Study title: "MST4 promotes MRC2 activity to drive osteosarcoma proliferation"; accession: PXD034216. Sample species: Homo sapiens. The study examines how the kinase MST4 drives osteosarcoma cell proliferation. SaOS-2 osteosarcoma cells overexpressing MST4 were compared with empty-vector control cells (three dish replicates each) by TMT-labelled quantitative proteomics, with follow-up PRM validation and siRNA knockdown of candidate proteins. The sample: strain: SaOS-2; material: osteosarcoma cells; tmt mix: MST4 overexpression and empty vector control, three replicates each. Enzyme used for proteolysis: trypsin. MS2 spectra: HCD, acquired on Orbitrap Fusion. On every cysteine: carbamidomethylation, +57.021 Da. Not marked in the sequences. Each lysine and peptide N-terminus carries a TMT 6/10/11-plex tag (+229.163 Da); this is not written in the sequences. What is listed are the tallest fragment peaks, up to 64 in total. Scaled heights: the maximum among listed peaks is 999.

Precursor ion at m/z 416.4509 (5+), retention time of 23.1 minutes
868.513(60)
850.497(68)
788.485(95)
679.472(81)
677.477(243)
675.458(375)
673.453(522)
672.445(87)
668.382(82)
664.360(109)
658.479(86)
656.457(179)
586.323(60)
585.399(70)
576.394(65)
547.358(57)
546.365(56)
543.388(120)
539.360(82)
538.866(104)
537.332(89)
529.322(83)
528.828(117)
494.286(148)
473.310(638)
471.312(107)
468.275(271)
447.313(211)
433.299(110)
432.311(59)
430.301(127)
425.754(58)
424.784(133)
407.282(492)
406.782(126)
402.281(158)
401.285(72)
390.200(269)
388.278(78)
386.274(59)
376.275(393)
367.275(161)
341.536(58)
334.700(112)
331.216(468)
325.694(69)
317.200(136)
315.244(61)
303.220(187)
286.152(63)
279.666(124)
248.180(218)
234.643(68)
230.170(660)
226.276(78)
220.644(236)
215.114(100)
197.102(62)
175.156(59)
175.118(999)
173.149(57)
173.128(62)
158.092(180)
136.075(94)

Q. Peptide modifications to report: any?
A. None.

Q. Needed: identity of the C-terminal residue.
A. K, that is, lysine.

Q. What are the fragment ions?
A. 376.275 y1+, 367.275 y2++, 424.784 y3++, 473.310 y4++, 537.332 y5++, 331.216 b1+, 468.275 b2+, 234.643 b2++, 668.382 b4+, 334.700 b4++, 868.513 b6+, 528.828 y5-NH3++, 325.694 b4-H2O++, 850.497 b6-H2O+, 425.754 b6-H2O++, 494.286 b7-H2O++, 664.360 b10-H2O++, 303.220 a1+, 230.170 whole tag

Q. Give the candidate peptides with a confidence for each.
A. THLSLSHQPDKK - confident, 99%

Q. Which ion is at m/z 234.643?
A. The peak at m/z 234.643 is assigned to b2++, which represents the first 2 residues (TH), charge 2+.